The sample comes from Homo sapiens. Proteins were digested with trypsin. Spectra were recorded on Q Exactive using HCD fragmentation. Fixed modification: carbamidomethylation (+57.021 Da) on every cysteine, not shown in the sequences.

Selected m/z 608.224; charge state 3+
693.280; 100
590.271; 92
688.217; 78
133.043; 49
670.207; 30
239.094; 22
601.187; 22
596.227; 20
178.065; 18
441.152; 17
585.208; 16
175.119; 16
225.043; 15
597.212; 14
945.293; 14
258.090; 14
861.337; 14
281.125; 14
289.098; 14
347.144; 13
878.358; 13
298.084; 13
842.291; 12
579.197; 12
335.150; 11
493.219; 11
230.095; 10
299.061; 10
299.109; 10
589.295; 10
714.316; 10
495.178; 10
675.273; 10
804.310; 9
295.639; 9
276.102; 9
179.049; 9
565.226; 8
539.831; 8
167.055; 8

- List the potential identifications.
  [Acetyl]-THCCSPGCQPTCCR (high)

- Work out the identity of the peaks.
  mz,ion
133.04,immonium C(cam)
175.12,y1
281.13,b2
289.10,int. CQ
335.15,y2
347.14,y5²⁺
441.15,b3
495.18,y3
579.20,y4-NH3
596.23,y4
601.19,b4
670.21,b5-H2O
675.27,y5-H2O
688.22,b5
693.28,y5
804.31,y6-NH3
842.29,b7

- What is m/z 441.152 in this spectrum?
  mz=441.152; ion=b3; description=the first 3 residues (THC), charge 1+

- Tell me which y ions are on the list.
  y1, y2, y3, y4 and y5.

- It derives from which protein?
  Keratin-associated protein 9-6 (KRTAP9-6, A8MVA2), residues 2 to 15.

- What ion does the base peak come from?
  Peak m/z 693.280 -> y5: the last 5 residues (PTCCR), charge 1+.